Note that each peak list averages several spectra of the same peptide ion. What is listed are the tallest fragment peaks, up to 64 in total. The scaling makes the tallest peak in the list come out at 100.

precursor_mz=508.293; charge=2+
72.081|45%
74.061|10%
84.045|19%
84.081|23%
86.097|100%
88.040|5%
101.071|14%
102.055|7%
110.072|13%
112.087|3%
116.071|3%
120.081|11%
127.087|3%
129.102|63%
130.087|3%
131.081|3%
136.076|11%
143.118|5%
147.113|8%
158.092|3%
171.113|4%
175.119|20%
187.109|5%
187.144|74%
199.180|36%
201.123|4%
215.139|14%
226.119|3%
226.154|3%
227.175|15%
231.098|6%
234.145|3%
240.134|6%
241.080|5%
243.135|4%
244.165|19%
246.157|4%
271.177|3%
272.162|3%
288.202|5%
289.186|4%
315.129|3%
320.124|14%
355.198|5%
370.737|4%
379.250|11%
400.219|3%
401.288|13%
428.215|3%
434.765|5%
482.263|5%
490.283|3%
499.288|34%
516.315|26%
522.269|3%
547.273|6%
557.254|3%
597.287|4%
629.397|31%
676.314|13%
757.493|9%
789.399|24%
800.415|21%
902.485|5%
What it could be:
1) EEKLDILR (prob. 0.99)
Bonds covered: 6 of 7; Protein's organism: Escherichia coli
Explained peaks:
175.12,y1
288.20,y2
401.29,y3
516.32,y4
629.40,y5
757.49,y6
379.25,y6²⁺
158.09,y1-NH3
271.18,y2-NH3
370.74,y6-NH3²⁺
434.77,y7-H2O²⁺
241.08,b2-H2O
482.26,b4-H2O
597.29,b5-H2O
102.06,a1
231.10,a2
499.29,p-H2O²⁺
84.05,imm. E-H2O
84.08,imm. K-NH3
86.10,imm. L/I
88.04,imm. D
112.09,imm. R-NH3

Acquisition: This one is from Escherichia coli. The data were collected using HCD fragmentation.